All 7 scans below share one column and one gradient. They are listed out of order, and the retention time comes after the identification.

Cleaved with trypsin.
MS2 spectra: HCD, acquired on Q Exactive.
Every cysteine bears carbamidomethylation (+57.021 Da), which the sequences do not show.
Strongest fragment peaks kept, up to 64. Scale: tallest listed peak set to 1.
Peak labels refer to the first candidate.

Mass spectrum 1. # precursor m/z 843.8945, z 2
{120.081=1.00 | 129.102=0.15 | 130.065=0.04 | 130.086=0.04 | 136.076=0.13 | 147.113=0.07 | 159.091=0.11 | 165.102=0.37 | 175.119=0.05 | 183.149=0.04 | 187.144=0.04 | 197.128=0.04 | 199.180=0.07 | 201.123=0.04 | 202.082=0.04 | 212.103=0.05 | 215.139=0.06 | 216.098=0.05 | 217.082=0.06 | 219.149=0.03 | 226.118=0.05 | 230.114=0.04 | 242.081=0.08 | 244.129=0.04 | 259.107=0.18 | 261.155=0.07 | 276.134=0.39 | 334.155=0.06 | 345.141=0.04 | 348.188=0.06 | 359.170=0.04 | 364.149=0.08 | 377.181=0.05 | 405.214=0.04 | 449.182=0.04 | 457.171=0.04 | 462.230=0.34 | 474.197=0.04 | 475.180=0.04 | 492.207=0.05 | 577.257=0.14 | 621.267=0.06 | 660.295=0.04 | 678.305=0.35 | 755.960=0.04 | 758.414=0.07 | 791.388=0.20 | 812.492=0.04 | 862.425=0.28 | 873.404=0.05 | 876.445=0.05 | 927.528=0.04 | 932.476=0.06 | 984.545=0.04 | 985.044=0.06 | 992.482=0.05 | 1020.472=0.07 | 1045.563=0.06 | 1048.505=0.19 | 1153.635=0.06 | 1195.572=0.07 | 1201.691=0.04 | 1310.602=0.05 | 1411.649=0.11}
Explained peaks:
147.113	y1 +K
261.155	y2 +N
348.188	y3 +S
462.230	y5 +GG
577.257	y6 +D
678.305	y7 +T
791.388	y8 +I
862.425	y9 +A
1048.505	y10 +W
1195.572	y11 +F
1310.602	y12 +D
1411.649	y13 +T
276.134	b2 +FQ
377.181	b3 +T
492.207	b4 +D
129.102	y1-H2O
130.086	y1-NH3
244.129	y2-NH3
660.295	y7-H2O
259.107	b2-NH3
359.170	b3-H2O
474.197	b4-H2O
475.180	b4-NH3
621.267	b5-H2O
187.144	int. IT-CO
197.128	int. IT-H2O
202.082	int. SN
212.103	int. QT-H2O
215.139	int. IT
217.082	int. TD
230.114	int. QT
334.155	int. FW
345.141	int. QTD
364.149	int. TDF
449.182	int. DFW
120.081	imm(F)
159.091	imm(W)
Peptide: FQTDFWAITDGGSNK (prob. 0.99)
Retention time: 37.2 min

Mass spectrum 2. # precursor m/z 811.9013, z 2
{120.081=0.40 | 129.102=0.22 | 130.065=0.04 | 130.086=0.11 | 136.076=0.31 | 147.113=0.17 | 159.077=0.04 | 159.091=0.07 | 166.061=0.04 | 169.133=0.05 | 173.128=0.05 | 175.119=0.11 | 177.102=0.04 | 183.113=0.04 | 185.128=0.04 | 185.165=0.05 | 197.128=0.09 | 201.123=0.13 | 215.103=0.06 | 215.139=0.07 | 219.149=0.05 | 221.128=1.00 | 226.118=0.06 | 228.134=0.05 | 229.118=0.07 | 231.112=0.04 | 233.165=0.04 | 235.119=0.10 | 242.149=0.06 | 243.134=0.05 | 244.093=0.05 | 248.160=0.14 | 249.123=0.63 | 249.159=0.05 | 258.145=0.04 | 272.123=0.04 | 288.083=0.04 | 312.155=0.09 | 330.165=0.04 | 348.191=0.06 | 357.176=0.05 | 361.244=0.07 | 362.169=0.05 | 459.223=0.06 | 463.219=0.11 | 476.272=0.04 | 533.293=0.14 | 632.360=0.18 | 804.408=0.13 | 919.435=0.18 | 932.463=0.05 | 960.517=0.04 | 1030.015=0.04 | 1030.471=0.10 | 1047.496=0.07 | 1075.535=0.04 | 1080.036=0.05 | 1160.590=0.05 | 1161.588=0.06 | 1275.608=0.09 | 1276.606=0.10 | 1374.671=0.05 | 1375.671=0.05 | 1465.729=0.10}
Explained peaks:
147.113	y1 +K
248.160	y2 +T
361.244	y3 +I
476.272	y4 +D
533.293	y5 +G
632.360	y6 +V
804.408	y8 +GD
919.435	y9 +D
1047.496	y10 +Q
1275.608	y12 +DL
1374.671	y13 +V
249.123	b2 +TF
348.191	b3 +V
463.219	b4 +D
129.102	y1-H2O
130.086	y1-NH3
1030.471	y10-NH3
231.112	b2-H2O
221.128	a2
197.128	int. IT-H2O
201.123	int. DL-CO
215.103	int. VD
215.139	int. IT
229.118	int. DL
242.149	int. LQ
244.093	int. QD
272.123	int. GDV
288.083	int. DGD
312.155	int. DIT-H2O
330.165	int. DIT
357.176	int. DLQ
362.169	int. FVD
120.081	imm(F)
1276.606	y12+i
1375.671	y13+i
Peptide: TFVDLQDGDVGDITK (prob. 0.99)
Retention time: 31.2 min

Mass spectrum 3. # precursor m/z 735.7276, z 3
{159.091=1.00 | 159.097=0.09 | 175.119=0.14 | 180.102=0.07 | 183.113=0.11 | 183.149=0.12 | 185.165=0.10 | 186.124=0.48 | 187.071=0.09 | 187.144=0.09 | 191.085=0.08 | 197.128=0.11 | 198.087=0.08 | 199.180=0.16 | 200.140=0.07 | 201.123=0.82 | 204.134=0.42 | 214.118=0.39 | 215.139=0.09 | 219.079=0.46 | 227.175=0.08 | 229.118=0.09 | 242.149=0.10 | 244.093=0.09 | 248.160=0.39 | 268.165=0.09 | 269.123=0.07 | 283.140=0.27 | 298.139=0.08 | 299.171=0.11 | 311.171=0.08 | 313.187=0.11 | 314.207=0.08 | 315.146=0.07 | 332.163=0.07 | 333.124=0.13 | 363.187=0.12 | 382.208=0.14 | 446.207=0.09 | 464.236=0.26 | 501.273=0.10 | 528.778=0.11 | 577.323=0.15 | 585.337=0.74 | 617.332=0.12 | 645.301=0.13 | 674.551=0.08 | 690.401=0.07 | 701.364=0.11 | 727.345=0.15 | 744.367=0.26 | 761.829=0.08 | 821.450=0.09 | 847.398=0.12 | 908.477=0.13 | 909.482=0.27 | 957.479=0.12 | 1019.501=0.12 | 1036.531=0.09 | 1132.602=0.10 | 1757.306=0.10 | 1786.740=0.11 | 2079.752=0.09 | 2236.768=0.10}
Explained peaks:
248.160	y2 +TK
363.187	y3 +D
464.236	y4 +T
577.323	y5 +L
690.401	y6 +I
821.450	y7 +M
908.477	y8 +S
1036.531	y9 +Q
219.079	b2 +M[Oxidation]A
333.124	b3 +N
446.207	b4 +I
645.301	b6 +AQ
744.367	b7 +V
957.479	b9 +VN
1019.501	y9-NH3
1132.602	y10-NH3
269.123	b3-CH4SO
382.208	b4-CH4SO
727.345	b7-NH3
191.085	a2
299.171	int. ANI
313.187	int. IAQ
332.163	int. SMI
Peptide: M[Oxidation]ANIAQVVNVLQSMILTDTK (prob. 0.99)
Retention time: 68.4 min

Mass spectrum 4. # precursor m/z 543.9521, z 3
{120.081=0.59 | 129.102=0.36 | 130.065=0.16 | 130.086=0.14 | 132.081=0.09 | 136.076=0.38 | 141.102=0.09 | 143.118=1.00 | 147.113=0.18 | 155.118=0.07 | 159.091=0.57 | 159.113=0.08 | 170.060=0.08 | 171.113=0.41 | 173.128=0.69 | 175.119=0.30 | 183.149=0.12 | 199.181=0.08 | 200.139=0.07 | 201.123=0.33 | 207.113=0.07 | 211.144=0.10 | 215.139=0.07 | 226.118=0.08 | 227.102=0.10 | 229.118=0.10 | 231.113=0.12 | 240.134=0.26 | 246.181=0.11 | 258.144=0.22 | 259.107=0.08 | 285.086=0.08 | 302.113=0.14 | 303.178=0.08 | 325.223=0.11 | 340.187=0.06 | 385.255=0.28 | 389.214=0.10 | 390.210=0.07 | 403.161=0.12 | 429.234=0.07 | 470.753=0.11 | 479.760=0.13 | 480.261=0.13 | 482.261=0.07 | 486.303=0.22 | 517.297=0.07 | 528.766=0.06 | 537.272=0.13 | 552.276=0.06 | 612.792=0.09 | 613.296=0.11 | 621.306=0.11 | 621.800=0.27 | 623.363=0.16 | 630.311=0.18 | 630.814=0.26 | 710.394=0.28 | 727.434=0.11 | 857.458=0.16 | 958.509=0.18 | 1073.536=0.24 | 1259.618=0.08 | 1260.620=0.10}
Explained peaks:
175.119	y1 +R
385.255	y3 +PL
486.303	y4 +T
623.363	y5 +H
710.394	y6 +S
857.458	y7 +F
429.234	y7^2
958.509	y8 +T
479.760	y8^2
1073.536	y9 +D
537.272	y9^2
1259.618	y10 +W
630.311	y10^2
171.113	b2 +GL
258.144	b3 +S
303.178	y5-H2O^2
470.753	y8-H2O^2
621.306	y10-H2O^2
621.800	y10-NH3^2
240.134	b3-H2O
143.118	a2
173.128	int. LS-CO
183.149	int. PL-CO
201.123	int. LS
211.144	int. PL
302.113	int. WD
403.161	int. WDT
120.081	imm(F)
159.091	imm(W)
480.261	y8^2+i
630.814	y10^2+i
1260.620	y10+i
Peptide: GLSIWDTFSHTPLR (prob. 0.99)
Retention time: 38.0 min

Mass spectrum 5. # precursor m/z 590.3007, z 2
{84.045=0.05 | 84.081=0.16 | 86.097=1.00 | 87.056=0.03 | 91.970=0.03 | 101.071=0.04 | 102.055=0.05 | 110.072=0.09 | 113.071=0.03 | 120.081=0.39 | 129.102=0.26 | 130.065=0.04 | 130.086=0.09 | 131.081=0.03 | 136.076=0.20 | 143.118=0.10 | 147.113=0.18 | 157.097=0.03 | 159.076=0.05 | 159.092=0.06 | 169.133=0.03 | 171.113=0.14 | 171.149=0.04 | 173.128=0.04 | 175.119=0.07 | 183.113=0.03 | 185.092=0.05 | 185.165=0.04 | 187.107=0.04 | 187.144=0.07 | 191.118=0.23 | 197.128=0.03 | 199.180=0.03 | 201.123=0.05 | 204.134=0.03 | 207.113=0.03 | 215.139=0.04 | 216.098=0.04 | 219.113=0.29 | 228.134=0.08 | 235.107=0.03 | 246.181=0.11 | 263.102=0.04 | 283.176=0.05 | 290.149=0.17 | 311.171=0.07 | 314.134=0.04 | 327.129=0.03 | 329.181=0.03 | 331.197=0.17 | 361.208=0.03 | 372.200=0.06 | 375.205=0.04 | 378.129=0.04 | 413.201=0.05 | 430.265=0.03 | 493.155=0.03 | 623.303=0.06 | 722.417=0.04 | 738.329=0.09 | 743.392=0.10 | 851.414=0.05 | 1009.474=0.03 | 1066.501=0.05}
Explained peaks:
147.113	y1 +K
246.181	y2 +V
361.208	y3 +D
623.303	y5 +FD
738.329	y6 +D
851.414	y7 +I
1009.474	y9 +GT
1066.501	y10 +G
171.113	b2 +LG
228.134	b3 +G
329.181	b4 +T
129.102	y1-H2O
130.086	y1-NH3
311.171	b4-H2O
143.118	a2
131.081	int. GT-CO
159.076	int. GT
187.144	int. TI-CO
197.128	int. TI-H2O
215.139	int. TI
216.098	int. GGT
235.107	int. DF-CO
263.102	int. DF
378.129	int. DFD
493.155	int. DFDD
84.081	imm(K-NH3)
86.097	imm(L/I)
120.081	imm(F)
Peptide: LGGTIDFDDVK (prob. 0.99)
Retention time: 23.9 min

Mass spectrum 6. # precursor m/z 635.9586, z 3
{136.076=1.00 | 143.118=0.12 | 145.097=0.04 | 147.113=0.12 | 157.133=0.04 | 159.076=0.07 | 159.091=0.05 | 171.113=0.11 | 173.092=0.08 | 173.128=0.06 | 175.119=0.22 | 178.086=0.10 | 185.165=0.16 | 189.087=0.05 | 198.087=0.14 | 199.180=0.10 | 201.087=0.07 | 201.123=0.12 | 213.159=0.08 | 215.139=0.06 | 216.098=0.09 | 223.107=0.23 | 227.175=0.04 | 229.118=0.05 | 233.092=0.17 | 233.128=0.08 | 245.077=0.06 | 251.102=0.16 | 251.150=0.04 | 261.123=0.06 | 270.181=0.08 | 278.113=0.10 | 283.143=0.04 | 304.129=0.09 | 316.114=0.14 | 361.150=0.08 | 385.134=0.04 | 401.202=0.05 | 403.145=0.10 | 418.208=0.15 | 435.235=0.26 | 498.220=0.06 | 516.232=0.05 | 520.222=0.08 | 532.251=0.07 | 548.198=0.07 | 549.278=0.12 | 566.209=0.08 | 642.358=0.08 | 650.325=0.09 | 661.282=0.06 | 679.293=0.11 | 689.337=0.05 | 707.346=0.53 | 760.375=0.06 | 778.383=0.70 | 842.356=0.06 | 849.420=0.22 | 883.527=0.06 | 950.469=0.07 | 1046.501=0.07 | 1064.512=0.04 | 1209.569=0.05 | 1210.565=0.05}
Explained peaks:
175.119	y1 +R
435.235	y3 +PY
549.278	y4 +N
650.325	y5 +T
707.346	y6 +G
778.383	y7 +A
849.420	y8 +A
950.469	y9 +T
1064.512	y10 +N
251.102	b2 +YS
566.209	b5 +AED
679.293	b6 +I
842.356	b7 +Y
418.208	y3-NH3
532.251	y4-NH3
689.337	y6-H2O
760.375	y7-H2O
1046.501	y10-H2O
1209.569	y11-H2O
233.092	b2-H2O
304.129	b3-H2O
548.198	b5-H2O
661.282	b6-H2O
223.107	a2
145.097	int. TA-CO
159.076	int. SA
173.092	int. TA
198.087	int. NT-H2O
201.087	int. AE
201.123	int. DI-CO
216.098	int. NT
229.118	int. DI
233.128	int. PY-CO
245.077	int. ED
261.123	int. PY
278.113	int. YN
316.114	int. AED
403.145	int. SAED
136.076	imm(Y)
1210.565	y11-H2O+i
Peptide: YSAEDIYNTAAGTNPYR (prob. 0.99)
Retention time: 28.6 min

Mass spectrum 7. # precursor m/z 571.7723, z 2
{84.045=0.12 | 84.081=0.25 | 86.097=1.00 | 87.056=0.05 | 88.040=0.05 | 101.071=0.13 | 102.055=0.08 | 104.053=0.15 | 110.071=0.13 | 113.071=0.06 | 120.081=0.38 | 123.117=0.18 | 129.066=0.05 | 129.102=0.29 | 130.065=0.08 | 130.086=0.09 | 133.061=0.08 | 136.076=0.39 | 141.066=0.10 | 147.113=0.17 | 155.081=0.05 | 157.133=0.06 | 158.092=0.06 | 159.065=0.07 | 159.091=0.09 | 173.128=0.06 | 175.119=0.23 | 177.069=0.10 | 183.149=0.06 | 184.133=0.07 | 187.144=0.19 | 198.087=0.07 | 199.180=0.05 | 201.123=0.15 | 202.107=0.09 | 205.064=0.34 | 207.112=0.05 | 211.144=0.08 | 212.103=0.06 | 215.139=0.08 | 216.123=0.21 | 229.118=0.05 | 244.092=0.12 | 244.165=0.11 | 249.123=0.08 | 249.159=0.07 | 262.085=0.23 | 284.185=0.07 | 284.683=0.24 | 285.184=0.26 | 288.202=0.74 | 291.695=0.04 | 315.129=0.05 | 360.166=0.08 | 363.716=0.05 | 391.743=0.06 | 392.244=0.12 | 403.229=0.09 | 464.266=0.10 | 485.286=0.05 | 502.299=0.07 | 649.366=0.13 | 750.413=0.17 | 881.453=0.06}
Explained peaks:
175.119	y1 +R
288.202	y2 +L
403.229	y3 +D
502.299	y4 +V
649.366	y5 +F
750.413	y6 +T
881.453	y7 +M
205.064	b2 +M[Oxidation]G
262.085	b3 +G
158.092	y1-NH3
141.066	b2-CH4SO
198.087	b3-CH4SO
177.069	a2
201.123	int. DL-CO
229.118	int. DL
249.123	int. TF
86.097	imm(L/I)
88.040	imm(D)
104.053	imm(M)
120.081	imm(F)
Peptide: M[Oxidation]GGMTFVDLR (prob. 0.99)
Retention time: 25.3 min